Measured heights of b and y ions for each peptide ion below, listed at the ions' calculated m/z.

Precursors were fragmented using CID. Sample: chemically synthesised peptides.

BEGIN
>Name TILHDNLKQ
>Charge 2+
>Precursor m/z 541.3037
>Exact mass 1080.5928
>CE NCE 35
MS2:
215.139: 26 b2
275.171: 15 y2
328.223: 7 b3
377.696: 23 y6(2+)
388.255: 4 y3
404.222: 1 b7(2+)
434.238: 100 y7(2+)
465.282: 14 b4
468.269: 18 b8(2+)
490.780: 8 y8(2+)
502.298: 16 y4
580.309: 14 b5
617.325: 30 y5
694.352: 12 b6
754.384: 56 y6
807.436: 75 b7
867.468: 53 y7
935.531: 93 b8
END

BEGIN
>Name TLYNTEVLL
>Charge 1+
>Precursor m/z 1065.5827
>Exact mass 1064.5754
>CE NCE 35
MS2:
473.297: 3 y4
492.245: 10 b4
574.345: 3 y5
593.293: 6 b5
688.388: 3 y6
722.336: 32 b6
821.404: 85 b7
851.451: 18 y7
934.488: 100 b8
END

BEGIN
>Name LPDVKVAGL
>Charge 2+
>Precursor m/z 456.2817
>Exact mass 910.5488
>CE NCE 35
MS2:
189.123: 1 y2
211.144: 5 b2
326.171: 2 b3
390.734: 2 b8(2+)
399.740: 100 y8(2+)
425.239: 1 b4
487.324: 4 y5
586.392: 4 y6
652.403: 1 b6
701.419: 19 y7
723.440: 2 b7
780.461: 1 b8
798.472: 7 y8
END